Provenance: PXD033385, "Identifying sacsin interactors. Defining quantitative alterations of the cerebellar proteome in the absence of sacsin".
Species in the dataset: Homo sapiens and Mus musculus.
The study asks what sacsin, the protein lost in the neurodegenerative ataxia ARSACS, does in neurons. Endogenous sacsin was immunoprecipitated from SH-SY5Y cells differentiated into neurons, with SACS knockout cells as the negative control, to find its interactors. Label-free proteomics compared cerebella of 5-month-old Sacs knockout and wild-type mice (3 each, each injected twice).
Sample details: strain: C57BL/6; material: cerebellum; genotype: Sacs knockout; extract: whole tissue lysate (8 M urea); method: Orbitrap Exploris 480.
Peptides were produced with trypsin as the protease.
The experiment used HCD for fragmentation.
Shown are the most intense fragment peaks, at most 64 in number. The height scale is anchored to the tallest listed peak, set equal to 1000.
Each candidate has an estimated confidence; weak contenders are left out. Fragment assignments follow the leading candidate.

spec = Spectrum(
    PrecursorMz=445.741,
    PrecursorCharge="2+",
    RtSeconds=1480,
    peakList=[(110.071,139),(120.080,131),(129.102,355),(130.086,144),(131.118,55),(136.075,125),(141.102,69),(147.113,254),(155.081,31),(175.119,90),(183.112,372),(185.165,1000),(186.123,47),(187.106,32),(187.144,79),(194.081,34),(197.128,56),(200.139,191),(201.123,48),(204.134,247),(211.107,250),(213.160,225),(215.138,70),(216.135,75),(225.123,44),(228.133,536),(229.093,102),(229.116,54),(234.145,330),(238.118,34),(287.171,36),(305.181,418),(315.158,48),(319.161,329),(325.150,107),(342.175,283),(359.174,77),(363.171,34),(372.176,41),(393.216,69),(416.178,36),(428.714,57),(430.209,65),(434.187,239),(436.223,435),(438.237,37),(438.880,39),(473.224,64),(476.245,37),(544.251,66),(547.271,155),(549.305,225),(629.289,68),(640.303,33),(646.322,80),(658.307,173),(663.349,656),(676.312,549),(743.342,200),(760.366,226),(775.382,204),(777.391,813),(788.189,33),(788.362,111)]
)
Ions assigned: 147.113 = y1 +K, 234.145 = y2 +S, 305.181 = y3 +A, 436.223 = y4 +M, 549.305 = y5 +L, 663.349 = y6 +N, 777.391 = y7 +N, 228.133 = b2 +LN, 342.175 = b3 +N, 129.102 = y1-H2O, 130.086 = y1-NH3, 216.135 = y2-H2O, 287.171 = y3-H2O, 646.322 = y6-NH3, 760.366 = y7-NH3, 211.107 = b2-NH3, 325.150 = b3-NH3, 438.237 = b4-NH3, 200.139 = a2, 229.093 = internal NN, 359.174 = internal NLM, 430.209 = internal NLMA
Sequences that fit:
1. LNNLMASK 0.99
PTMs: none
Elemental formula: C37H67N11O12S
Intensity explained: 51%
Bonds covered: 7 of 7
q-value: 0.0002
Order taken from the database: none